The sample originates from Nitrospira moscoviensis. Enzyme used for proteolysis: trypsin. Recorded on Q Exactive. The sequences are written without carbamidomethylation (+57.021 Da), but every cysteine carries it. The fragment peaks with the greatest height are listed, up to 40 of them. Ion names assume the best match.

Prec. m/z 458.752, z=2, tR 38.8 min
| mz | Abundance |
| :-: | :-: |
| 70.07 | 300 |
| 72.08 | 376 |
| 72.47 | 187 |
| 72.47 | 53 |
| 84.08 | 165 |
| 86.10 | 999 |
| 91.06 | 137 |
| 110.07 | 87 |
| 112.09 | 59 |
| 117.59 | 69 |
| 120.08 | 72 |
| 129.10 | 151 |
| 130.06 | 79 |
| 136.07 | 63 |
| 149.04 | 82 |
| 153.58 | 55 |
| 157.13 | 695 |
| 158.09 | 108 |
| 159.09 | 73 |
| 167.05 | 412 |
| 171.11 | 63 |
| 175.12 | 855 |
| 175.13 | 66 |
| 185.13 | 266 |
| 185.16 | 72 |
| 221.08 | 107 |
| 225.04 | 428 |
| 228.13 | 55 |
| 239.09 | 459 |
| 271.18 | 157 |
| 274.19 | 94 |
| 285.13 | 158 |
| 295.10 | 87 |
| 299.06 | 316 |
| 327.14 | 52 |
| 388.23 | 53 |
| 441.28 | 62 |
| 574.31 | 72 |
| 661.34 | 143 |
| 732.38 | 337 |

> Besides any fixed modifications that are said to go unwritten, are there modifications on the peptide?
Modifications to report: none.

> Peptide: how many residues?
The peptide has 8 residues.

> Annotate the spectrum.
86.10 (imm(L/I)), 175.12 (y1), 157.13 (a2), 72.08 (imm(V)), 732.38 (y6), 185.13 (b2), 661.34 (y5), 158.09 (y1-17), 274.19 (y2), 159.09 (imm(W)), 112.09 (imm(R-17)), 388.23 (y3)

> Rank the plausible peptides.
ALASWNVR
Confidence: firm, 99%